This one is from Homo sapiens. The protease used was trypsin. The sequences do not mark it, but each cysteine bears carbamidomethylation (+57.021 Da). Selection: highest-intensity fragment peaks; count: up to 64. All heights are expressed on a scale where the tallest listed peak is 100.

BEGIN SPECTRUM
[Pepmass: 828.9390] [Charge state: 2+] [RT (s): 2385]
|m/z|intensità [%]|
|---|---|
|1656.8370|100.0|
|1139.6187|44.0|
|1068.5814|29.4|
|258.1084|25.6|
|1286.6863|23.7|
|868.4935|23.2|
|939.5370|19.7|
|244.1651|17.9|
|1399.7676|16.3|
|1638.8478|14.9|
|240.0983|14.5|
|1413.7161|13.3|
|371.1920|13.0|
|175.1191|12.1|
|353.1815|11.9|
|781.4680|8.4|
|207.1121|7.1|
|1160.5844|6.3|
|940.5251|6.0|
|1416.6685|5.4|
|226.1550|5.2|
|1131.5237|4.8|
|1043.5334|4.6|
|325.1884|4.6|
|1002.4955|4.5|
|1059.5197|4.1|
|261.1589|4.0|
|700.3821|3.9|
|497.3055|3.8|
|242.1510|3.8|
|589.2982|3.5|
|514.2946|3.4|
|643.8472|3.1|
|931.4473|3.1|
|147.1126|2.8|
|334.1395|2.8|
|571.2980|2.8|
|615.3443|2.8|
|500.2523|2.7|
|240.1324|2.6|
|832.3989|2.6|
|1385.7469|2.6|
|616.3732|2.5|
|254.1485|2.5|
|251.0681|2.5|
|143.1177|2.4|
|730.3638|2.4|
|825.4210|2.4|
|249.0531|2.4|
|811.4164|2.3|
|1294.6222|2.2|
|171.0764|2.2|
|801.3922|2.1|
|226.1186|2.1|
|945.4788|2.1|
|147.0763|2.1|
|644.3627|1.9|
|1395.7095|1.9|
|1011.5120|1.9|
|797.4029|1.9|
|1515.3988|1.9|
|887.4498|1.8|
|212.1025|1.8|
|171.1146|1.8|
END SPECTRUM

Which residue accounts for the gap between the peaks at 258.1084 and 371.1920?
The gap comes to 113.0836. The residue that fits is leucine or isoleucine (L/I), residue mass 113.0841.

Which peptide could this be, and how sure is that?
  EQLFAEASGARPGVPK | 99%

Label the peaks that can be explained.
147.11 y1 | 226.16 y2-H2O | 240.10 b2-H2O | 242.15 internal-QL | 244.17 y2 | 254.15 internal-PGV | 258.11 b2 | 261.16 internal-LF | 353.18 b3-H2O | 371.19 b3 | 497.31 y5 | 500.25 b4-H2O | 589.30 b5 | 643.85 y13²⁺ | 700.38 y14²⁺ | 781.47 y8 | 868.49 y9 | 939.54 y10 | 1068.58 y11 | 1139.62 y12 | 1286.69 y13 | 1395.71 b14-H2O | 1399.77 y14 | 1413.72 b14

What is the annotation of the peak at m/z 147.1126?
The peak at m/z 147.1126 belongs to y1, i.e. the last residue (K), charge 1+.

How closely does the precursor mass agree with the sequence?
m/z (calc) = 828.9388; error = +0.2 ppm.

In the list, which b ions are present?
b2, b3, b5 and b14.

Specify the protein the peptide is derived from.
von Willebrand factor A domain-containing protein 1 (VWA1, Q6PCB0), residues 122 to 137.